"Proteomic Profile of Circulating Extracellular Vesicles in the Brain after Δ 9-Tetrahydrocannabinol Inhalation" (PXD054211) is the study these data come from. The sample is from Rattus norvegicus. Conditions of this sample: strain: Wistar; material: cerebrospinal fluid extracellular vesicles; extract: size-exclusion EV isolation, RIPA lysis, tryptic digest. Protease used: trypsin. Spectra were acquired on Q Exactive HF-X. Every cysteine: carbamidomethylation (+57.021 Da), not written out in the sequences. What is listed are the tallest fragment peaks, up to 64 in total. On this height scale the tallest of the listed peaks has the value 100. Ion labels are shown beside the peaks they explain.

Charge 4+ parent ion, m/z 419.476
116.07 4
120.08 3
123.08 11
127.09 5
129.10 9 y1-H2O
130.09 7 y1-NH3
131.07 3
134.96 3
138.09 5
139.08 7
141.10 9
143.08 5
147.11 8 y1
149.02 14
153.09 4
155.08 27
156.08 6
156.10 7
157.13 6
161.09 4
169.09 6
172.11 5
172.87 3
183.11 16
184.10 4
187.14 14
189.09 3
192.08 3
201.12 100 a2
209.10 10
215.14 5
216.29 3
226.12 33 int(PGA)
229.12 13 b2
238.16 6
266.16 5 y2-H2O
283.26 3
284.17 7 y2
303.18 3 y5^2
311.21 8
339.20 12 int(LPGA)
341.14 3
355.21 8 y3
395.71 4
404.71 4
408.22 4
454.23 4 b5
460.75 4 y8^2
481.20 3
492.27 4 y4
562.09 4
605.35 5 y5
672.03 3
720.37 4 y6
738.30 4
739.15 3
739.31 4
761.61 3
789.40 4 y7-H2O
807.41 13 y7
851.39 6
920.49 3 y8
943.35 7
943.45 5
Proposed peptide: DLPGALSTLSDLHAHK
ID confidence: 99%
Alternative assignments: none in contention
Elemental formula: C73H119N21O24; Monoisotopic mass: 1673.8737 Da; Cleavages seen: 10 of 15; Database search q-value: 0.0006; Peptide ends: one end was not made by the enzyme; Order taken from the database: D1-L2, P3-A5, L6-T8